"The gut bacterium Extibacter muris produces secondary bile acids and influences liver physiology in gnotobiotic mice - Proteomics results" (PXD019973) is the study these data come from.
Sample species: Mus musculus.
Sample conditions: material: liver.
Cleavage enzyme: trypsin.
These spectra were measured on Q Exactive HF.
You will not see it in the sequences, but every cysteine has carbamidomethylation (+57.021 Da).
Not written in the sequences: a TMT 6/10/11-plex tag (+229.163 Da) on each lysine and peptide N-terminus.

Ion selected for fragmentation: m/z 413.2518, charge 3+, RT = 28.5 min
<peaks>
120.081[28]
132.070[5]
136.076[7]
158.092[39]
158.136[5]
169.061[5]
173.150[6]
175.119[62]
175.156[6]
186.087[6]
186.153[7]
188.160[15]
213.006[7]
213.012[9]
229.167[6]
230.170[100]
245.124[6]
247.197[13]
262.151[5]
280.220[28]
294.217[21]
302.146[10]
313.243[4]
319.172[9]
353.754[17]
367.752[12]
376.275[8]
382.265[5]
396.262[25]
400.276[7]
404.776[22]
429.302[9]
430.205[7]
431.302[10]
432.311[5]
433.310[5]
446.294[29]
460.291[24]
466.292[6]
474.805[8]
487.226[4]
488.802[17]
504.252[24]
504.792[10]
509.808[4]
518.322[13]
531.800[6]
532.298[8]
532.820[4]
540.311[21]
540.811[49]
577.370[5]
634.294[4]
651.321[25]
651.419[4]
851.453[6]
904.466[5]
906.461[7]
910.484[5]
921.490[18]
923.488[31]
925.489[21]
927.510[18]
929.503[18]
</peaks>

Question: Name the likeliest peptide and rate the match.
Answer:
  KFGQGSR, probability 0.99

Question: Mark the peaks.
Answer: 120.081 [F immonium] | 158.092 [y1-NH3] | 175.119 [y1] | 230.170 [cleaved tag] | 245.124 [y2-NH3] | 262.151 [y2] | 294.217 [b1++] | 302.146 [y3-NH3] | 319.172 [y3] | 367.752 [b2++] | 396.262 [b3++] | 430.205 [y4-NH3] | 460.291 [b4++] | 487.226 [y5-NH3] | 488.802 [b5++] | 504.252 [y5] | 634.294 [y6-NH3] | 651.321 [y6]